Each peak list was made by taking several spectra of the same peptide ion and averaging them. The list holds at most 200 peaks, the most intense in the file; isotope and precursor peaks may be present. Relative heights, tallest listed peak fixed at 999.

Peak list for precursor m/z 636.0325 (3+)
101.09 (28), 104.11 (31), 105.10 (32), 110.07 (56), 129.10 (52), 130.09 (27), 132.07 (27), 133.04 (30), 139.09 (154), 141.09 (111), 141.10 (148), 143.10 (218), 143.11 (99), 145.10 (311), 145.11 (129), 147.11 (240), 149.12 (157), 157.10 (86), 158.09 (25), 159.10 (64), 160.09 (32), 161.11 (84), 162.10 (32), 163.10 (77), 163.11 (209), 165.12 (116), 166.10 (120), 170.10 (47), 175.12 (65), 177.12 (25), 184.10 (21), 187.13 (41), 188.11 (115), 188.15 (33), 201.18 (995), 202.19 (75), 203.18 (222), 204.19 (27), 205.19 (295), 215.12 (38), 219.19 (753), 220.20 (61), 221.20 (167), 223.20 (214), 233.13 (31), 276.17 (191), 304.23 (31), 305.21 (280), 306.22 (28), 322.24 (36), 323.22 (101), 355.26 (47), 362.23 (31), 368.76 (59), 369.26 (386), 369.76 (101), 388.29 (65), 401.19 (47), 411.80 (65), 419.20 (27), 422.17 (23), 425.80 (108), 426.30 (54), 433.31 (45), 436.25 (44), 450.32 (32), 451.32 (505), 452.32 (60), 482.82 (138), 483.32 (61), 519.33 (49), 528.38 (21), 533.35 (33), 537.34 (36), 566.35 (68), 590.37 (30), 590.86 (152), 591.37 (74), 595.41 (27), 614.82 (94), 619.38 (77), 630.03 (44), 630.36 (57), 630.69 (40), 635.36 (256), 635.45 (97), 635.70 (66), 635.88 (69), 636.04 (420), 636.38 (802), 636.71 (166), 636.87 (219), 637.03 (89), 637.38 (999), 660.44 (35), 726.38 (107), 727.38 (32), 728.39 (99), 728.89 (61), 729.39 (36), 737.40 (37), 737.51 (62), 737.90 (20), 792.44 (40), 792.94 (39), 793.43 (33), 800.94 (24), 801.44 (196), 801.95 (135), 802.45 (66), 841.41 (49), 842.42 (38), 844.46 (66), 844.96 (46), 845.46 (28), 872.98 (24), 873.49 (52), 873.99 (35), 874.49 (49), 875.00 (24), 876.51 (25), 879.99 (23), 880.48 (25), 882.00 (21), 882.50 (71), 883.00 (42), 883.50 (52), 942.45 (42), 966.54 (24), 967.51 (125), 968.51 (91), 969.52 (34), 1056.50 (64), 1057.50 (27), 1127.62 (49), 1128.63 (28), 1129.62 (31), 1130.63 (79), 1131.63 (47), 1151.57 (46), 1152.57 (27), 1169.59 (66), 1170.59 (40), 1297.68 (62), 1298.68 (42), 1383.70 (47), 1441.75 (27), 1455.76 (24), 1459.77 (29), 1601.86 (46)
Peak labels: y1 = 451.32; y2 = 566.35; y3 = 726.38; y4 = 841.41; y5 = 942.45; y6 = 1056.50; y7 = 1169.59; b1 = 737.51; b1++ = 369.26; b2++ = 425.80; b3++ = 482.82; b4++ = 533.35; b5++ = 590.86; b7 = 1455.76; b7++ = 728.39; y1-H2O = 433.31; y7-H2O = 1151.57; precursor-H2O+++ = 630.03; precursor-NH3+++ = 630.36; precursor+++ = 636.04; immonium C(cam) = 133.04; tag ion = 305.21; tag ion isotope = 306.22; b1++ isotope = 369.76; b2++ isotope = 426.30; y1 isotope = 452.32; b3++ isotope = 483.32; b5++ isotope = 591.37; precursor-NH3+++ isotope = 630.69; precursor+++ isotope = 636.38; precursor+++ 2nd isotope = 636.71; precursor+++ 3rd isotope = 637.03; y3 isotope = 727.38; b7++ isotope = 728.89; b7++ 2nd isotope = 729.39; y4 isotope = 842.42; y6 isotope = 1057.50; y7-H2O isotope = 1152.57; y7 isotope = 1170.59
Interpretation: (+304.21)-K(+304.21)INTDC(+57.02)DK(+304.21) - very strong, 99%
Mods: an iTRAQ 8-plex tag on the N-terminus, an iTRAQ 8-plex tag on K1, carbamidomethylation on C6 and an iTRAQ 8-plex tag on K8
Elemental formula: C60[13C]21H140N21[15N]3O25S
Calculated mass: 1905.0758 Da
Intensity explained: 30%
From protein: L-asparaginase 2 (ansB, P00805)
Residues: 94-101
Species: Escherichia coli
Order not shown by the fragments: none

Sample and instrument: The biological material was derived from Escherichia coli. The fragmentation method was HCD.